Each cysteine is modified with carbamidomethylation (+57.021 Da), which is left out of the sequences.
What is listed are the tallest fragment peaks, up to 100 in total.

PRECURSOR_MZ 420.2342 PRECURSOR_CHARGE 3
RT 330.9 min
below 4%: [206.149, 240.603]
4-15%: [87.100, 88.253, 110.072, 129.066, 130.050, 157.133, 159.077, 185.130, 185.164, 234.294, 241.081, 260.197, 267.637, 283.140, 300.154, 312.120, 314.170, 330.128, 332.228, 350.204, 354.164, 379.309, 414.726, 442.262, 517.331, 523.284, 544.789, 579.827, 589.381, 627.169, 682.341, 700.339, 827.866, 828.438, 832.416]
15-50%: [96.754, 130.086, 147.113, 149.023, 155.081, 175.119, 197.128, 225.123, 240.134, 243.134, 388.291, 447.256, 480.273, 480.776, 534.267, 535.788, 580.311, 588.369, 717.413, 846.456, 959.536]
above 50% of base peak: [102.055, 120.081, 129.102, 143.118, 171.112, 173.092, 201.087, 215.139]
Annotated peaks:
  147.113 y1 +K
  260.197 y2 +I
  388.291 y3 +K
  517.331 y4 +E
  588.369 y5 +A
  717.413 y6 +E
  846.456 y7 +E
  959.536 y8 +L
  480.273 y8 2+
  544.789 y9 2+ +E
  580.311 y10 2+ +A
  171.112 b2 +VA
  300.154 b3 +E
  129.102 y1-H2O
  130.086 y1-NH3
  350.204 y6-H2O 2+
  828.438 y7-H2O
  414.726 y7-H2O 2+
  535.788 y9-H2O 2+
  143.118 a2
  312.120 internal EEA-H2O
  314.170 internal AEL
  330.128 internal EEA
  442.262 internal AEKI
  102.055 immonium E
  480.776 y8 2+ M+1
ID: VAELEEAEKIK - 0.99
Modified residues: none
Theoretical neutral mass: 1257.6816 Da
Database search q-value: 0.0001

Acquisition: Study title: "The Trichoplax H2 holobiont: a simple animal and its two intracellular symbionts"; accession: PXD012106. Derived from Trichoplax sp. H2. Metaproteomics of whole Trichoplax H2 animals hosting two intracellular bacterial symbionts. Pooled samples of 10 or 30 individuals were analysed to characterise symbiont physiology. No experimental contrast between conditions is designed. Experimental condition: material: whole animals. Digestion: trypsin. Acquired on Q Exactive with HCD.